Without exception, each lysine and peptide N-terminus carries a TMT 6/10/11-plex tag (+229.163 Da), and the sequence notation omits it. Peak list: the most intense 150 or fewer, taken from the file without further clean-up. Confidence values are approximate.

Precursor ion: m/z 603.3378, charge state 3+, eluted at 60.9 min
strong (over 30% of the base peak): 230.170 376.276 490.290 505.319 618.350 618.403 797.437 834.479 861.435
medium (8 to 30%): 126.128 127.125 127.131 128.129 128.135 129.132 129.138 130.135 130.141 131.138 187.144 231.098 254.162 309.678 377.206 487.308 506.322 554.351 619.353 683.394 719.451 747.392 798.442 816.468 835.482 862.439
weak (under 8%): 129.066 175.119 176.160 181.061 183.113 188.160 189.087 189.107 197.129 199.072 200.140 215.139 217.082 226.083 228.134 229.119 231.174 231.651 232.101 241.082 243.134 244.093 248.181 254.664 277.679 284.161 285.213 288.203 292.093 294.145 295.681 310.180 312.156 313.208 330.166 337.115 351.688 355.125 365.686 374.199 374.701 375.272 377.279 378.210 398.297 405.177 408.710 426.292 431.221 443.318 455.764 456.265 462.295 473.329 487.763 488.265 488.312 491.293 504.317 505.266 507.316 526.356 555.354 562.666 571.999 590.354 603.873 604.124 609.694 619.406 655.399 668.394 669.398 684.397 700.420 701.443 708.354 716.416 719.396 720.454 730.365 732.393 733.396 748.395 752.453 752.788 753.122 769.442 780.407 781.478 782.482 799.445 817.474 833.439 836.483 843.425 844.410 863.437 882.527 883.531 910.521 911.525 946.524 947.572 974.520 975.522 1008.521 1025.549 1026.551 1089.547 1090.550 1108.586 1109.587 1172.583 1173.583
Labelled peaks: 376.276 y1+, 505.319 y2+, 618.403 y3+, 719.451 y4+, 834.479 y5+, 947.572 y6+, 377.206 b1+, 490.290 b2+, 618.350 b3+, 747.392 b4+, 861.435 b5+, 974.520 b6+, 1089.547 b7+, 487.308 y2-H2O+, 701.443 y4-H2O+, 816.468 y5-H2O+, 426.292 b2-CH4SO+, 554.351 b3-CH4SO+, 683.394 b4-CH4SO+, 730.365 b4-NH3+, 797.437 b5-CH4SO+, 843.425 b5-H2O+, 844.410 b5-NH3+, 910.521 b6-CH4SO+, 1025.549 b7-CH4SO+, 1172.583 b8-H2O+, 462.295 a2+, 590.354 a3+, 719.396 a4+, 833.439 a5+, 946.524 a6+, 187.144 TL-CO internal, 189.087 DT-CO internal, 197.129 TL-H2O internal, 199.072 DT-H2O internal, 200.140 NI-CO internal, 215.139 TL internal, 217.082 DT internal, 226.083 EN-H2O internal, 228.134 NI internal, 229.119 ID internal, 243.134 LE internal, 244.093 EN internal, 312.156 IDT-H2O internal, 330.166 IDT internal, 230.170 cleaved tag, 126.128 reporter, 127.125 reporter, 127.131 reporter, 128.129 reporter, 128.135 reporter, 129.132 reporter, 129.138 reporter, 130.135 reporter, 130.141 reporter, 131.138 reporter, 231.174 cleaved tag isotope, 377.279 y1+ isotope, 378.210 b1+ isotope, 488.312 y2-H2O+ isotope, 491.293 b2+ isotope, 506.322 y2+ isotope, 555.354 b3-CH4SO+ isotope, 619.353 b3+ isotope, 619.406 y3+ isotope, 684.397 b4-CH4SO+ isotope, 720.454 y4+ isotope, 748.395 b4+ isotope, 798.442 b5-CH4SO+ isotope, 799.445 b5-CH4SO+ 2nd isotope, 817.474 y5-H2O+ isotope, 835.482 y5+ isotope, 836.483 y5+ 2nd isotope, 862.439 b5+ isotope, 863.437 b5+ 2nd isotope, 911.525 b6-CH4SO+ isotope, 975.522 b6+ isotope, 1026.551 b7-CH4SO+ isotope, 1090.550 b7+ isotope, 1173.583 b8-H2O+ isotope
Potential peptides:
  M[+15.9949]LQENIDTLEK (probable)
Chemical formula: C72[13C]8H136N16[15N]2O26S; Precursor mass error: +6.2 ppm; Intensity explained: 80%; Bonds covered: 10 of 10; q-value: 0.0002; Precursor neutral mass: 1806.992 Da; Residues whose order the peaks leave open: none

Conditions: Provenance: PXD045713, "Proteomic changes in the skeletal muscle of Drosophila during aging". The sample was obtained from Drosophila melanogaster. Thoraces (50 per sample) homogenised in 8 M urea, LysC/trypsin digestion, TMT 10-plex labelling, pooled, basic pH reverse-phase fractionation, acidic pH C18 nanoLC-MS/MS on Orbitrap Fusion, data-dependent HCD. Sample conditions: run type: fraction series; strain: w1118; material: thorax (skeletal muscle), male; mixed conditions: age 1 week and 8 weeks; fraction: 15. For digestion, trypsin was used. Spectra were recorded on Orbitrap Fusion using HCD fragmentation.